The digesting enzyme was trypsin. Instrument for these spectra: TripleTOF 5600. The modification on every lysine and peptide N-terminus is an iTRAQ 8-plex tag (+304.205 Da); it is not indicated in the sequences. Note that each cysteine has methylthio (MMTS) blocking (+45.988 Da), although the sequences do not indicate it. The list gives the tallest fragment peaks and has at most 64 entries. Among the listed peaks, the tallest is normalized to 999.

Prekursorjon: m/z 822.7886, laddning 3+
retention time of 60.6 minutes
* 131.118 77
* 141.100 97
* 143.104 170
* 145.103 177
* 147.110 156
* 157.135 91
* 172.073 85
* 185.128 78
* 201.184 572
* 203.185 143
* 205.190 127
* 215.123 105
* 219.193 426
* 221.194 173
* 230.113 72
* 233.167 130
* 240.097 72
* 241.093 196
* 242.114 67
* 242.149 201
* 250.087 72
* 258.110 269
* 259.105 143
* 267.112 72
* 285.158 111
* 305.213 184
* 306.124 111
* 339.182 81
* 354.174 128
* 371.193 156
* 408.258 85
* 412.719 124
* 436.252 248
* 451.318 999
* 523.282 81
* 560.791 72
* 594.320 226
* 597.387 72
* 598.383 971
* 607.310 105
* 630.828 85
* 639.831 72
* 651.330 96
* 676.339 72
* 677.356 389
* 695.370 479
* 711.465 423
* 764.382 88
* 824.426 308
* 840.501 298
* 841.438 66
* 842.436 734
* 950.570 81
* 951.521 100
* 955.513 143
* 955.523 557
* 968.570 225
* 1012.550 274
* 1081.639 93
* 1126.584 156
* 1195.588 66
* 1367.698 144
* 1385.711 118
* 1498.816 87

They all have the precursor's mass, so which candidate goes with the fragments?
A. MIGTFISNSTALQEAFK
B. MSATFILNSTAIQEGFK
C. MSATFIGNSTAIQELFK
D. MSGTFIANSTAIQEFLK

Answer: C

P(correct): 90%
Also possible: MASTFIGNSTAIQELFK [5%]
Ions assigned, assuming the first:
185.128 AI internal
230.113 QE-CO internal
240.097 QE-H2O internal
241.093 GNS-H2O internal
242.149 IQ internal
258.110 QE internal
259.105 GNS internal
285.158 IGN internal
305.213 cleaved tag
371.193 IQE internal
408.258 a(1)
436.252 b(1)
451.318 y(1)
523.282 b(2)
594.320 b(3)
598.383 y(2)
677.356 b(4)-H2O
695.370 b(4)
711.465 y(3)
824.426 b(5)-H2O
840.501 y(4)
842.436 b(5)
950.570 y(5)-H2O
955.523 b(6)
968.570 y(5)
1012.550 b(7)
1081.639 y(6)
1126.584 b(8)
1195.588 b(9)-H2O
1367.698 b(11)-H2O
1385.711 b(11)